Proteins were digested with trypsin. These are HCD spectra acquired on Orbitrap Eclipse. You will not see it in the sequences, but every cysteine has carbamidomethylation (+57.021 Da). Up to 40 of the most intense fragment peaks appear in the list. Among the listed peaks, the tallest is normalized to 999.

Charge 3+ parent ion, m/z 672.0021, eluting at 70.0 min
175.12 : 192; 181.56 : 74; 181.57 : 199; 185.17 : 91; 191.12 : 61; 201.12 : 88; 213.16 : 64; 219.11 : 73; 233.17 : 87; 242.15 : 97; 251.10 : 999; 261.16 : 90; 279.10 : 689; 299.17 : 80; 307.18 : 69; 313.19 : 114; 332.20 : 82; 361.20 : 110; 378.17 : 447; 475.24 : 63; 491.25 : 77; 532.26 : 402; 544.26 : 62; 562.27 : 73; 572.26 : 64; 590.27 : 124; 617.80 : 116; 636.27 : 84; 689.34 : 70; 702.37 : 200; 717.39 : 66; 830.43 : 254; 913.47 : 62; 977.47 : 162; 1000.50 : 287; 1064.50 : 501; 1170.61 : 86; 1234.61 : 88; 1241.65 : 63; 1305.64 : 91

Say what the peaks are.
175.12 y1 +R; 361.20 y2 +W; 475.24 y3 +N; 532.26 y4 +G; 702.37 y5 +K[+42.0106]; 830.43 y6 +Q; 977.47 y7 +M[+15.9949]; 1064.50 y8 +S; 1234.61 y9 +K[+42.0106]; 617.80 y9++; 1305.64 y10 +A; 279.10 b2 +DY; 378.17 b3 +V; 491.25 b4 +L; 913.47 y7-CH4SO; 1000.50 y8-CH4SO; 1170.61 y9-CH4SO; 1241.65 y10-CH4SO; 251.10 a2; 185.17 internal VL-CO; 191.12 internal FA-CO; 213.16 internal VL; 219.11 internal FA; 233.17 internal LF-CO; 242.15 internal AK[+42.0106]; 261.16 internal LF; 299.17 internal QK[+42.0106]; 313.19 internal AAK[+42.0106]; 332.20 internal LFA

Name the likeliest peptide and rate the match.
DYVLFAAK[+42.0106]SM[+15.9949]QK[+42.0106]GNWR
Posterior probability: 0.90

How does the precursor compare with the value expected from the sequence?
We calculate m/z 671.9999, so the error is +3.3 ppm.